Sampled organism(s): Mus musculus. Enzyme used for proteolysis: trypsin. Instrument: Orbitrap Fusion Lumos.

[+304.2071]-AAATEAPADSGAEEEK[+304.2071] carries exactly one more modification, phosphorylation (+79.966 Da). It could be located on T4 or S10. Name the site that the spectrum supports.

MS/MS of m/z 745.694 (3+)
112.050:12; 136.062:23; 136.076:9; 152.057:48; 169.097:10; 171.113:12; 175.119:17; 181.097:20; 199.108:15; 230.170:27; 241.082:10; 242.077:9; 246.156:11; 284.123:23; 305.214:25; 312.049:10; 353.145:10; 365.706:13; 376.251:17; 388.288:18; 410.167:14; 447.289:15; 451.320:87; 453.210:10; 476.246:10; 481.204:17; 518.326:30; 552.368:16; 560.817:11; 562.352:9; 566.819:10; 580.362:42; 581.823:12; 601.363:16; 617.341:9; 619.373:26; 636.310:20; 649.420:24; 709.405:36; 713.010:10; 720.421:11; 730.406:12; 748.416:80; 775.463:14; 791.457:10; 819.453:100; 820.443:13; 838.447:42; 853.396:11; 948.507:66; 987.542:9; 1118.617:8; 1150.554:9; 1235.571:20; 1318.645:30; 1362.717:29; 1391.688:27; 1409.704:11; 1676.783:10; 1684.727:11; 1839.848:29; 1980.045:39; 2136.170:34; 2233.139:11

The ion evidence from b4 at 619.373, b5 at 748.416 and b6 at 819.453 matches a modified S10 and not a modification on T4. So it is S10: [+304.2071]-AAATEAPADS[+79.9663]GAEEEK[+304.2071].

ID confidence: 99%
Peak identities: 169.097 is int. AP | 284.123 is int. PAD | 305.214 is intact tag | 376.251 is b1 | 447.289 is b2 | 451.320 is y1 | 518.326 is b3 | 562.352 is y2-H2O | 580.362 is y2 | 601.363 is b4-H2O | 619.373 is b4 | 709.405 is y3 | 720.421 is a5 | 730.406 is b5-H2O | 748.416 is b5 | 791.457 is a6 | 819.453 is b6 | 820.443 is y4-H2O | 838.447 is y4 | 987.542 is b8 | 1150.554 is y8-H3PO4 | 1318.645 is y10-H3PO4